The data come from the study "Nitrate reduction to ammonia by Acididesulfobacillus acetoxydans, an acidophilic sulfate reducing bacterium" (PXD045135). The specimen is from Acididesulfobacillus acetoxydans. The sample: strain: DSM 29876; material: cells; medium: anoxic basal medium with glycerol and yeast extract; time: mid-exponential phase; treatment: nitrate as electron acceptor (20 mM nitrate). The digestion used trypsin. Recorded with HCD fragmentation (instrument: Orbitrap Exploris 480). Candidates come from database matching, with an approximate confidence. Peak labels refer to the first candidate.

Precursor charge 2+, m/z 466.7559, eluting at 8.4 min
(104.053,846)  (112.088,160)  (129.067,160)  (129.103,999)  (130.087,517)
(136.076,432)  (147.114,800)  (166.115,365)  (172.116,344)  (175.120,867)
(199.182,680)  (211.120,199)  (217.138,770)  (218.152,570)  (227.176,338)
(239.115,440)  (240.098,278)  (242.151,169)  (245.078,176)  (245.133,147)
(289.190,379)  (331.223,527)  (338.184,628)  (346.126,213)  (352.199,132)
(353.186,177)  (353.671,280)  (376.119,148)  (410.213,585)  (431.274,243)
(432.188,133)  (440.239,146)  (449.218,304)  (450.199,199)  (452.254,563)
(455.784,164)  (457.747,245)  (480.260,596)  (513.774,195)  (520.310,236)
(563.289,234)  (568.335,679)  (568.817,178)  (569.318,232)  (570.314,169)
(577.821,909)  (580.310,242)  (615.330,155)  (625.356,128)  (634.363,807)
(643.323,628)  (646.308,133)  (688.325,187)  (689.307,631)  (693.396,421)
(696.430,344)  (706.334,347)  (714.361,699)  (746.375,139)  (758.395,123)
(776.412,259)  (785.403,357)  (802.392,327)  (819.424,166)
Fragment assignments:
y1 +R 175.120
y2 +R 331.223
y5 +MED 706.334
y5++ 353.671
y6 +L 819.424
y6++ 410.213
b2 +IL 227.176
b6 758.395
y5-H2O 688.325
y5-NH3 689.307
y6-NH3 802.392
a2 199.182
p-H2O++ 457.747
MED internal 376.119
Imm-M 104.053
Imm-R-NH3 112.088
Interpretation: ILMEDRR
Probability: 90%
Other contenders: none
Modified residues: none
Cleavages seen: 4 of 6
Protein's organism: Acididesulfobacillus acetoxydans
Observed mass: 931.497 Da
Residues the ladder does not order: M3-D5